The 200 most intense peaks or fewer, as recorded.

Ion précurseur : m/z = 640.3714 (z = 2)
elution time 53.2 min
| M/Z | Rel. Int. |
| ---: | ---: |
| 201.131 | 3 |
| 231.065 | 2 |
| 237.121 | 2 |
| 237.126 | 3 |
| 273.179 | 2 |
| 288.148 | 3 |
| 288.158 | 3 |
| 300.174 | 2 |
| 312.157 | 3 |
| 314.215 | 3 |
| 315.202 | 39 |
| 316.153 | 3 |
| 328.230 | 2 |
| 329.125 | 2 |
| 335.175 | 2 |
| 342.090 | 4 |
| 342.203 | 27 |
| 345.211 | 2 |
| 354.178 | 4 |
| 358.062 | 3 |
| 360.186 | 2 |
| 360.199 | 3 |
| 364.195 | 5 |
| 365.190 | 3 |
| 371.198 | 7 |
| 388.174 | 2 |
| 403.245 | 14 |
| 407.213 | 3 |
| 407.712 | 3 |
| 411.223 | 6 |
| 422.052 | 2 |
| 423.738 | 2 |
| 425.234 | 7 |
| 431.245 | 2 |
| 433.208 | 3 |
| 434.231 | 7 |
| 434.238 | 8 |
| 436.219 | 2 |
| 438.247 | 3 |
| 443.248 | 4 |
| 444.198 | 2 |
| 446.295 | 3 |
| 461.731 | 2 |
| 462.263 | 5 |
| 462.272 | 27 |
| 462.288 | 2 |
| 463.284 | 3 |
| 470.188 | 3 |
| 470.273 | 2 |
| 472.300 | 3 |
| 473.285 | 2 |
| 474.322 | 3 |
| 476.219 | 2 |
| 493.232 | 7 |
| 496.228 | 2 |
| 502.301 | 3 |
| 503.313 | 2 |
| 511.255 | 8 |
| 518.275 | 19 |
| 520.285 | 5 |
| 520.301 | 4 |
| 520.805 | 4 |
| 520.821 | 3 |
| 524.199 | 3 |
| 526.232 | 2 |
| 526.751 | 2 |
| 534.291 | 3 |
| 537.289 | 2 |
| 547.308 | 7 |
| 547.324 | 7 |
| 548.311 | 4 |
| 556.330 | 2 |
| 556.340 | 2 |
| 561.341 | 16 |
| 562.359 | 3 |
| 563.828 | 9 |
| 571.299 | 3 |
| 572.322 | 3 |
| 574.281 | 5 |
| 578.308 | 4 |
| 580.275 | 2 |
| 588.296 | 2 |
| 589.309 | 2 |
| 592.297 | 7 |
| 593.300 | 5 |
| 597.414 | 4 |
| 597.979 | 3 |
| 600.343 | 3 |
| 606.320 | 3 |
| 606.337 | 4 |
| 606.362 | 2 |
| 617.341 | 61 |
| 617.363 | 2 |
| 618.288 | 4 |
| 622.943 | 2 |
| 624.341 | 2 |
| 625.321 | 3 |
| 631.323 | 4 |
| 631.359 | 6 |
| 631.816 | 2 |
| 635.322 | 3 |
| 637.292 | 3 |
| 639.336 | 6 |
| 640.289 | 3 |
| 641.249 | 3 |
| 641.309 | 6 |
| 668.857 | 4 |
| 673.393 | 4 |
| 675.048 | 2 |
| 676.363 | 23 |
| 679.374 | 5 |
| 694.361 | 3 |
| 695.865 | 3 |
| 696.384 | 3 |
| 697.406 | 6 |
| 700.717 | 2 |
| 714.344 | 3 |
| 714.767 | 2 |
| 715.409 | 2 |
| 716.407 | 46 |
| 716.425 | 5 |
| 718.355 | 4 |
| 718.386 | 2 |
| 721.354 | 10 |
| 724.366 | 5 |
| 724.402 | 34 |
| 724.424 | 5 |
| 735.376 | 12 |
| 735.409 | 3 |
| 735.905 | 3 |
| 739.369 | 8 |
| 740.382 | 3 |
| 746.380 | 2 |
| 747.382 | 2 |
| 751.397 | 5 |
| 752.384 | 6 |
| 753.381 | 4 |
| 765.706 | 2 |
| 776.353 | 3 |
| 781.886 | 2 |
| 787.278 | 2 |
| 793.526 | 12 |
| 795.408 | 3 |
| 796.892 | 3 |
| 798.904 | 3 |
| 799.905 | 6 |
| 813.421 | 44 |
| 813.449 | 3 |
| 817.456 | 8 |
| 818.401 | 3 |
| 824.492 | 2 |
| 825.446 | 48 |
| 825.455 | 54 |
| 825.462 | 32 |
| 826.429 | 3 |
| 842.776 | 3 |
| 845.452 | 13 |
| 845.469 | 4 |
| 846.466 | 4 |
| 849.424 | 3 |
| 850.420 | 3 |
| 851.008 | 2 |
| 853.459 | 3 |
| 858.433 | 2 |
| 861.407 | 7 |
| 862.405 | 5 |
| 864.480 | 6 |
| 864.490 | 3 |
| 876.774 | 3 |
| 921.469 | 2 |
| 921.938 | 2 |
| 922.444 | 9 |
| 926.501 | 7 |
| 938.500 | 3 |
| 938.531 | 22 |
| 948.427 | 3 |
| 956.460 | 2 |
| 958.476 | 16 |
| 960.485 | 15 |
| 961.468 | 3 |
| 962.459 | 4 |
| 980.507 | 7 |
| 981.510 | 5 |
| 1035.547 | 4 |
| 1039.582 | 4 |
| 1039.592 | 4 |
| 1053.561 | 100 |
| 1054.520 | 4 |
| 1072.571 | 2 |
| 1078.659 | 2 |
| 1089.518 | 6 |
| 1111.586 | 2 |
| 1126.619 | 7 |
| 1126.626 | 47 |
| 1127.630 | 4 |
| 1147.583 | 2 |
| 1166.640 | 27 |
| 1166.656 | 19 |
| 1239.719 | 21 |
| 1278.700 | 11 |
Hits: {"ILDITYVFPAK": 0.99}
Mods: none
Calculated mass: 1278.7224 Da
Mass error: +4.6 ppm
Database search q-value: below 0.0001
From protein: Bacterial surface antigen (D15) domain-containing protein (D1632_16890, A0A3M7L708)
Residues: 491-501
Species: Chryseobacterium nematophagum
Neutral mass: 1278.728 Da
Order taken from the database: P9-K11
Peak identities:
315.202,y3
342.203,b3
443.248,internal-LDIT
462.272,y4
493.232,internal-DITY
511.255,internal-TYVF
518.275,y9-H2O++
556.330,b5
561.341,y5
631.359,prec-H2O++
724.402,y6
825.455,y7
938.531,y8
1035.547,y9-H2O
1053.561,y9
1166.640,y10

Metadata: Organism of origin: Chryseobacterium nematophagum. Sample conditions: material: culture supernatant (secreted proteins); time: overnight culture; extract: TCA precipitation. Enzyme used for proteolysis: trypsin. Instrument of acquisition: timsTOF HT.